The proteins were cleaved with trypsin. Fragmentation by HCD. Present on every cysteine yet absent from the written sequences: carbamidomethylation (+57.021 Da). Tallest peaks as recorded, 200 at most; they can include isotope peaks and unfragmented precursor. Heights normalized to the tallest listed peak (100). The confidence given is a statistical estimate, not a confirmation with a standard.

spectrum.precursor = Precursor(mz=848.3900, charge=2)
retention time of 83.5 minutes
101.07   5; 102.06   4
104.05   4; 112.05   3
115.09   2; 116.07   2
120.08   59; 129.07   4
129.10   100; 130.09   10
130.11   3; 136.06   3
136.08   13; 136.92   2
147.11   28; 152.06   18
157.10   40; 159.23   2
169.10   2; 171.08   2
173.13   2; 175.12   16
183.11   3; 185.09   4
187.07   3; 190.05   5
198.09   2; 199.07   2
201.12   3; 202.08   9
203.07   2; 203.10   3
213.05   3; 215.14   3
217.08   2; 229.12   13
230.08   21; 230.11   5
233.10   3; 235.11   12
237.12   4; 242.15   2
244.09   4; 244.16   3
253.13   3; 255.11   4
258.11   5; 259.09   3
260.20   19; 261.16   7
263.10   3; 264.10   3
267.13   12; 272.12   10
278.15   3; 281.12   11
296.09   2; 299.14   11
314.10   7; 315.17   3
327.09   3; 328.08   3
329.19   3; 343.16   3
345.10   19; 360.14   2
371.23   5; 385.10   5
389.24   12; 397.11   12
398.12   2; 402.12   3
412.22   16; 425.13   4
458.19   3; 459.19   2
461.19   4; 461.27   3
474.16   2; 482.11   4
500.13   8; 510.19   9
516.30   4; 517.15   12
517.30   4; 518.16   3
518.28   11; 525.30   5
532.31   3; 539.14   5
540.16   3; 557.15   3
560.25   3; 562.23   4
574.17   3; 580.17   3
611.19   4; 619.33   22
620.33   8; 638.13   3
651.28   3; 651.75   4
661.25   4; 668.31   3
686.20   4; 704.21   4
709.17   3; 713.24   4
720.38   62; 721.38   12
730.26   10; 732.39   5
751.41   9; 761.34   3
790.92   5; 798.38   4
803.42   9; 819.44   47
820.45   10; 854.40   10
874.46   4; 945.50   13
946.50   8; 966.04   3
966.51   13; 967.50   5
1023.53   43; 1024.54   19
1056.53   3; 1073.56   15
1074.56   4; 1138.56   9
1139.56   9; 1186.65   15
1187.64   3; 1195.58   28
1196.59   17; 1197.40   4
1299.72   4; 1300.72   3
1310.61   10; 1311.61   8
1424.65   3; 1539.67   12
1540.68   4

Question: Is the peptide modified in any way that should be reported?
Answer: Yes. What should be reported: carbamylation on the N-terminus.

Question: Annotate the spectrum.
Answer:
y(1) +K 147.11
y(2) +L 260.20
y(3) +E 389.24
y(4) +E 518.28
y(5) +T 619.33
y(6) +T 720.38
y(7) +V 819.44
y(8) +F 966.51
y(9) +G 1023.53
y(10) +D 1138.56
y(11) +G 1195.58
y(12) +D 1310.61
y(13) +N 1424.65
y(14) +D 1539.67
b(1) +(carb)-I 157.10
b(2) +D 272.12
b(7) 730.26
y(1)-NH3 130.09
y(3)-H2O 371.23
y(14)-H2O^2 761.34
b(7)-NH3 713.24
a(1) 129.10
internal-VT-CO 173.13
internal-VT-H2O 183.11
internal-TT-H2O 185.09
internal-VT 201.12
internal-DN-CO 202.08
internal-TT 203.10
internal-DN 230.08
internal-EE 259.09
internal-DND 345.10
internal-TEE 360.14
internal-DNDG 402.12
internal-TTEE 461.19
immonium E 102.06
immonium F 120.08
a(1)+i 130.11
y(5)+i 620.33
y(6)+i 721.38
y(7)+i 820.45
y(9)+i 1024.54
y(10)+i 1139.56
y(11)+i 1196.59
y(12)+i 1311.61
y(14)+i 1540.68

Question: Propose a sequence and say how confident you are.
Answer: (carb)-IDNDGDGFVTTEELK (confidence 0.99)

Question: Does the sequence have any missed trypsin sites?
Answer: There are none.